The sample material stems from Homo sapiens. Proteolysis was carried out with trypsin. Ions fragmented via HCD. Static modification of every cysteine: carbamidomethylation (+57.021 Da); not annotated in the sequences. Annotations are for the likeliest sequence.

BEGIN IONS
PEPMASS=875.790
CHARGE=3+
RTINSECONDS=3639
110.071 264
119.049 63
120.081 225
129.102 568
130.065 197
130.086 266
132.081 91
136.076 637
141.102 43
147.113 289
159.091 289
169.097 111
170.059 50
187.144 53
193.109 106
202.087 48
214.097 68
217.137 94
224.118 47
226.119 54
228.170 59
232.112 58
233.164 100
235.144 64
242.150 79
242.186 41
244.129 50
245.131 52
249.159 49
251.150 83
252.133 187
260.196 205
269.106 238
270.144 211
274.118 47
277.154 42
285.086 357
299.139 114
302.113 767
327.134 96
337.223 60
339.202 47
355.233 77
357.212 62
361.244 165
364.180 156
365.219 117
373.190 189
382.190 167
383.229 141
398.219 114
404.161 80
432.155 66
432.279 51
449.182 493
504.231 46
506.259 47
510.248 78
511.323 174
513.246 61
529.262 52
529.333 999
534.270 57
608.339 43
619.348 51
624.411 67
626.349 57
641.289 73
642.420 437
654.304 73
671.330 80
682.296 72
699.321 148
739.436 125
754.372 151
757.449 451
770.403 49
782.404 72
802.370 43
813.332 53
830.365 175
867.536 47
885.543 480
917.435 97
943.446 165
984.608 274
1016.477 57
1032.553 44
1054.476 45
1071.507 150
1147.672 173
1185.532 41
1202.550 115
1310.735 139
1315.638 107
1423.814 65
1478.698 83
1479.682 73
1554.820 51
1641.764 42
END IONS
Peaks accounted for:
ion	m/z
y1 +K	147.113
y2 +L	260.196
y3 +T	361.244
y4 +A	432.279
y5 +P	529.333
y6 +I	642.420
y7 +D	757.449
y8 +K	885.543
y9 +V	984.608
y10 +Y	1147.672
y11 +Y	1310.735
y12 +L	1423.814
y17 2+	1032.553
b2 +WD	302.113
b3 +F	449.182
b5 +IH	699.321
b6 +M	830.365
b7 +I	943.446
b8 +Q	1071.507
b9 +M	1202.550
b10 +L	1315.638
b11 +Y	1478.698
b12 +Y	1641.764
y1-H2O	129.102
y1-NH3	130.086
y2-H2O	242.186
y5-H2O	511.323
y6-H2O	624.411
y7-H2O	739.436
y8-H2O	867.536
b8-NH3	1054.476
b9-NH3	1185.532
a2	274.118
a5	671.330
a6	802.370
internal PA-CO	141.102
internal PA	169.097
internal MI-CO	217.137
internal VK	228.170
internal IQ	242.150
internal KD	244.129
internal MI	245.131
internal LY-CO	249.159
internal IH	251.150
internal PAT-H2O	252.133
internal HM	269.106
internal PAT	270.144
internal LY	277.154
internal YY-CO	299.139
internal YY	327.134
internal KDI	357.212
internal MIQ	373.190
internal IHM	382.190
internal IPAT	383.229
internal FIH	398.219
internal MIQM	504.231
internal YVKD	506.259
internal HMIQ	510.248
internal DFIH	513.246
internal FIHM	529.262
imm H	110.071
imm F	120.081
imm Y	136.076
imm W	159.091
Sequences that fit:
1. WDFIHMIQMLYYVKDIPATLK [99%]
Formula: C126H189N27O30S2
Matched intensity: 79%
Bonds covered: 19 of 20
Protein match: Histamine N-methyltransferase (HNMT, P50135)
Organism: Homo sapiens
Observed mass: 2624.348 Da